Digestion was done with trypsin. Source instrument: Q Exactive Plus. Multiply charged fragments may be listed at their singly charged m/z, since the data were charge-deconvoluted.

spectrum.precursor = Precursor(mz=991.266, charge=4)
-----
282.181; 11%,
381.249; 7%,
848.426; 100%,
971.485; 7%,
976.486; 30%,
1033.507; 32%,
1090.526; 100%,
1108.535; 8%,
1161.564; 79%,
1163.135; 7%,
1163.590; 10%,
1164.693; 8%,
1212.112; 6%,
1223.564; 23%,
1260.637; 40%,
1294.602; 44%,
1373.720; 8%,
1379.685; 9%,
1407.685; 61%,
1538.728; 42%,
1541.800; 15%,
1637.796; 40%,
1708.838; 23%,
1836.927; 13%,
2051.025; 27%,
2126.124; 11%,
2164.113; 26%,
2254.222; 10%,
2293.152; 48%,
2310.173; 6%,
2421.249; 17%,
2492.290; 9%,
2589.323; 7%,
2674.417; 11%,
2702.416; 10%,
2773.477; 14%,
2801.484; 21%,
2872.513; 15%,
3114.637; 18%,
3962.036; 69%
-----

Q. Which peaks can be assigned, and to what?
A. 848.426 [y8] | 976.486 [y10] | 1033.507 [y11] | 1090.526 [y12] | 1161.564 [y13] | 1260.637 [y14] | 1373.720 [y15] | 1541.800 [y17] | 2126.124 [y22] | 2254.222 [y23] | 1163.135 [y24++] | 971.485 [b9] | 1108.535 [b10] | 1223.564 [b11] | 1294.602 [b12] | 1407.685 [b13] | 1538.728 [b14] | 1637.796 [b15] | 1708.838 [b16] | 1836.927 [b17] | 2051.025 [b19] | 2164.113 [b20] | 2293.152 [b21] | 2421.249 [b22] | 2589.323 [b24] | 2702.416 [b25] | 2801.484 [b26] | 2872.513 [b27] | 3114.637 [b31] | 1379.685 [a13] | 2674.417 [a25] | 2773.477 [a26] | 3962.036 [precursor] | 282.181 [int PAI] | 381.249 [int PAIV]

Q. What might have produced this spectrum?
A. VVDEADRSVHDALMVAKDVLEKPAIVAGGGAPEAYAAAR (prob. 99%)

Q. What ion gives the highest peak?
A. You are looking at y12 at m/z 1090.526, which corresponds to the last 12 residues (GGGAPEAYAAAR), charge 1+.

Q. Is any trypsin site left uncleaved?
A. Cleavage did not occur after R7 and K17; the total is 2.

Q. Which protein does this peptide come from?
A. Archaeal thermosome (thsA, A0A060HVX6), residues 387 to 425.

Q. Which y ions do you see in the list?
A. y8, y10, y11, y12, y13, y14, y15, y17, y22, y23 and y24.